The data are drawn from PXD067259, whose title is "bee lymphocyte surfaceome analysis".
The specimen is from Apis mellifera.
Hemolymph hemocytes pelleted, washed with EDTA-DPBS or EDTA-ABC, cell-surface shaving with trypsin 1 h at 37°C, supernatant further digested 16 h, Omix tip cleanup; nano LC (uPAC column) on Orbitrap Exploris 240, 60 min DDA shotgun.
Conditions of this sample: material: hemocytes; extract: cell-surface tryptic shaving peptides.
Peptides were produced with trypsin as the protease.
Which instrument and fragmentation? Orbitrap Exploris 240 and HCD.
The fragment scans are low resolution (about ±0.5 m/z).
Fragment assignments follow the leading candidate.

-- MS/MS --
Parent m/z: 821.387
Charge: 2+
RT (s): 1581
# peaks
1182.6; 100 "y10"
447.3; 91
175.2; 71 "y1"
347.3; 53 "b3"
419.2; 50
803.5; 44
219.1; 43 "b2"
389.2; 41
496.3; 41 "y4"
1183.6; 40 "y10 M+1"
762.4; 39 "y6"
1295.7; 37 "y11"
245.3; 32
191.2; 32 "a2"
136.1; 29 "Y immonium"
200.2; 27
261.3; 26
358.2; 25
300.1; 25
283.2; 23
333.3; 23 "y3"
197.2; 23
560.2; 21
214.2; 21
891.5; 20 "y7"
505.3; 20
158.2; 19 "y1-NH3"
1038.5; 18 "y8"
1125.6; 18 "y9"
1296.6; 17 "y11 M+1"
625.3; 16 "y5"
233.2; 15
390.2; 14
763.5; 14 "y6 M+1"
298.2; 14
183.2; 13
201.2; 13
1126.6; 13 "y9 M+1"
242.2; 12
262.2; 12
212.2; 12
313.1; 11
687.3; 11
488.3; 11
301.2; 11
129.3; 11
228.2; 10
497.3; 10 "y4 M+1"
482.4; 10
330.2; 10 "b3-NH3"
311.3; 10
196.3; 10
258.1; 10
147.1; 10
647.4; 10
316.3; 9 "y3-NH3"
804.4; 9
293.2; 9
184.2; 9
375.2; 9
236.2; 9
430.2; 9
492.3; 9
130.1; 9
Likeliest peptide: FAQIGSFEHEYGTR [0.99]
Mods: none
Formula: C74H104N20O23
Calculated monoisotopic mass: 1640.7583 Da
Cleavages seen: 11 of 13
Taxon: Apis mellifera